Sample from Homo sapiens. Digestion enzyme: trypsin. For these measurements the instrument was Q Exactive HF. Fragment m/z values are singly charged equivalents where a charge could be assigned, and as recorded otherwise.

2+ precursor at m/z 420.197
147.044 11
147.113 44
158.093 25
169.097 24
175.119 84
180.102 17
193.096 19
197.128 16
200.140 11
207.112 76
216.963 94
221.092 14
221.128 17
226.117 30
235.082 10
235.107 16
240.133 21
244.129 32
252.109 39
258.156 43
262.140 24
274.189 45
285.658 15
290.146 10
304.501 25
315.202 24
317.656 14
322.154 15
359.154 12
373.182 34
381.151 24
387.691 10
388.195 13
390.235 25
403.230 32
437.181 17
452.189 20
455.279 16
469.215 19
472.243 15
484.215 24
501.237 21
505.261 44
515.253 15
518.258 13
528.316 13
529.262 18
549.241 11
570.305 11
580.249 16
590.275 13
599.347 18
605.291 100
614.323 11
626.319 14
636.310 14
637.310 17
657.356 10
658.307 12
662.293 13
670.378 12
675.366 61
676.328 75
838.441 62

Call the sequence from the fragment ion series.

Neutral mass 838.379 Da (precursor m/z 420.197, 2+).

With water plus a proton (19.018) as the starting point, the y ladder from the C-terminus reads:
y1 175.119: +156.101 = R
y2 274.189: +99.070 = V
y3 403.230: +129.041 = E
y4 518.258: +115.028 = D
y5 605.291: +87.033 = S
y6 676.328: +71.037 = A
End of the y ladder to MH+: 163.06 = Y

We match the spectrum to YASDEVR, calculated mass 838.382 Da.

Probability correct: 99%
Peak identities:
158.093,y(1)-NH3
175.119,y(1)
207.112,a(2)
235.107,b(2)
274.189,y(2)
403.230,y(3)
501.237,y(4)-NH3
518.258,y(4)
605.291,y(5)
676.328,y(6)